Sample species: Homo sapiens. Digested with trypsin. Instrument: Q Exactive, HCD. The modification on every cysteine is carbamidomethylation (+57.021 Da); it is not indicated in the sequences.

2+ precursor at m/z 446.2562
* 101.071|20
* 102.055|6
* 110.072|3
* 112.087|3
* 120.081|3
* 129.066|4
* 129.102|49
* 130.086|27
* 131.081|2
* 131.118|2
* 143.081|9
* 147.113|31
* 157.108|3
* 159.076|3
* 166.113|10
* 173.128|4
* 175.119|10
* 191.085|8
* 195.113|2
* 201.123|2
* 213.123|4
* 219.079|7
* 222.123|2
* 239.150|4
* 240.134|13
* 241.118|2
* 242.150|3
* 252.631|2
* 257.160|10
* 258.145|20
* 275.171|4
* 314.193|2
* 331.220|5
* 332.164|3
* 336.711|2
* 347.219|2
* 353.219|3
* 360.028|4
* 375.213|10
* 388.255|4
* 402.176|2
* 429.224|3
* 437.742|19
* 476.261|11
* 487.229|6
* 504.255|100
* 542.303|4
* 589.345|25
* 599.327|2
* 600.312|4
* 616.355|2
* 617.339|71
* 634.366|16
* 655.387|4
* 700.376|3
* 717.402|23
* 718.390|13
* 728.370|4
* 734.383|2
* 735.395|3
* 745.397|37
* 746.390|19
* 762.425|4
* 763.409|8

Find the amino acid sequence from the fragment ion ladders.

Given a precursor m/z of 446.2562 and a charge of 2+, the neutral mass equals 890.498 Da.

The y series goes from the C-terminus, and its starting value is water plus a proton (19.018):
y1 147.113: +128.095 = K
y2 275.171: +128.058 = Q
y3 388.255: +113.084 = L/I
y ion 735.395: +347.140 = residues left unassigned
Delta (MH+ - last y): 156.11 = R

b ladder, read from the N-terminal end, beginning with a proton (1.007):
b ion 375.213: +374.206 = residues left unassigned
b ion 504.255: +129.042 = E
b ion 617.339: +113.084 = L/I
b ion 745.397: +128.058 = Q
End of the b ladder to MH+ - H2O: 128.10 = K

Joining the ladders at b 375.213 and y 735.395: 218.10 = tentatively A + F, order unknown

Result: R[gap 218.10]ELQK, incomplete where a mass is shown. L = Leu or Ile.

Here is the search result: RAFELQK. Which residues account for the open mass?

AF accounts for the 218.10 gap (calc. 218.106).
The peptide's calculated mass is 890.497 Da.

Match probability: 0.99
Assignments:
m/z 101.071: Imm-Q
m/z 102.055: Imm-E
m/z 112.087: Imm-R-NH3
m/z 120.081: Imm-F
m/z 129.102: y(1)-H2O
m/z 130.086: y(1)-NH3
m/z 147.113: y(1)
m/z 242.150: internal LQ
m/z 252.631: b(4)^2
m/z 257.160: y(2)-H2O
m/z 258.145: y(2)-NH3
m/z 275.171: y(2)
m/z 347.219: a(3)
m/z 375.213: b(3)
m/z 388.255: y(3)
m/z 437.742: parent-NH3^2
m/z 476.261: a(4)
m/z 487.229: b(4)-NH3
m/z 504.255: b(4)
m/z 589.345: a(5)
m/z 599.327: b(5)-H2O
m/z 600.312: b(5)-NH3
m/z 617.339: b(5)
m/z 717.402: a(6)
m/z 728.370: b(6)-NH3
m/z 735.395: y(6)
m/z 745.397: b(6)